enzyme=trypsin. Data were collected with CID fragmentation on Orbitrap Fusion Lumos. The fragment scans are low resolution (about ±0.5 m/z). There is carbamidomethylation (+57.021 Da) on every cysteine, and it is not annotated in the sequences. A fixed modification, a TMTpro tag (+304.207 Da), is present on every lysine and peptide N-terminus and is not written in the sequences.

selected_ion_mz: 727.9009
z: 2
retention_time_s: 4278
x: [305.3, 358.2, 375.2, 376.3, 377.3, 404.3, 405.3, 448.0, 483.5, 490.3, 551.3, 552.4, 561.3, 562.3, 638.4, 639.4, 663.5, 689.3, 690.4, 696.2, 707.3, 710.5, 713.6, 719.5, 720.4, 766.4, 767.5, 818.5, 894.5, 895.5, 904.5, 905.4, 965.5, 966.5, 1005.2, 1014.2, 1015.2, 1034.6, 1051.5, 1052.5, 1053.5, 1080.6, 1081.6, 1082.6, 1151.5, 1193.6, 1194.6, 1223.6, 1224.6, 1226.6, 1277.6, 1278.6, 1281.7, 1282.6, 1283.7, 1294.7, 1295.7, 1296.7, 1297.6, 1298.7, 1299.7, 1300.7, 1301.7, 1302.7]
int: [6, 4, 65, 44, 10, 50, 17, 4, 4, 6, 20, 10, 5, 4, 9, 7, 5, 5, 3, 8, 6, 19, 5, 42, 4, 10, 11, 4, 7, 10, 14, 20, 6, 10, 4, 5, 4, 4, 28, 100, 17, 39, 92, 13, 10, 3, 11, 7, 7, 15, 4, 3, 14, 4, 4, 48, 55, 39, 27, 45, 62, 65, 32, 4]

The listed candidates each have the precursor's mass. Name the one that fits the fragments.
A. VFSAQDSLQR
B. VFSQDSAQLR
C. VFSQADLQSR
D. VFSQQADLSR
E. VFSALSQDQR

D = VFSQQADLSR. Totals of matched b and y ions: 5 for A, 7 for B, 8 for C, 14 for D and 5 for E.

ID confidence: secure, 99%
Labelled peaks:
358.2  y3-NH3
375.2  y3
404.3  b1
405.3  b1 isotope
490.3  y4
551.3  b2
552.4  b2 isotope
561.3  y5
638.4  b3
689.3  y6
766.4  b4
894.5  b5
904.5  y8
965.5  b6
1034.6  y9-NH3
1051.5  y9
1080.6  b7
1193.6  b8